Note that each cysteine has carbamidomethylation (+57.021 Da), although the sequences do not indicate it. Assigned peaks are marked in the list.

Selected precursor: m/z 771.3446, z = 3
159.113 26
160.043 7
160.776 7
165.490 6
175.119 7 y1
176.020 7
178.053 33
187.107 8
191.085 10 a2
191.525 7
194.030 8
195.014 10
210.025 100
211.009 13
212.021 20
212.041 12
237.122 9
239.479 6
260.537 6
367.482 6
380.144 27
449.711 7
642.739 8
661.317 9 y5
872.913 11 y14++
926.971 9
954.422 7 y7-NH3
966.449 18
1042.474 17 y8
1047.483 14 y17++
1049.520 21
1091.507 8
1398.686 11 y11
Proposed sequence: MSYGESQMLDKAFYEEEVR, fairly high
PTMs: none; Molecular formula: C100H150N24O35S2; Calculated monoisotopic mass: 2311.0137 Da; Matched intensity: 18%; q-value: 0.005; Observed mass: 2311.012 Da; Order not fixed by the main ion series: M1-S2, Y3-E5, S6-M8, L9-K11, A12-Y14, E15-V18

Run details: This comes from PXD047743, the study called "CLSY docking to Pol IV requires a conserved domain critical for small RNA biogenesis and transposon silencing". Species: Arabidopsis thaliana. Recorded for this sample: material: flowers, immunoprecipitated. Enzyme: trypsin. The spectra were recorded on Q Exactive.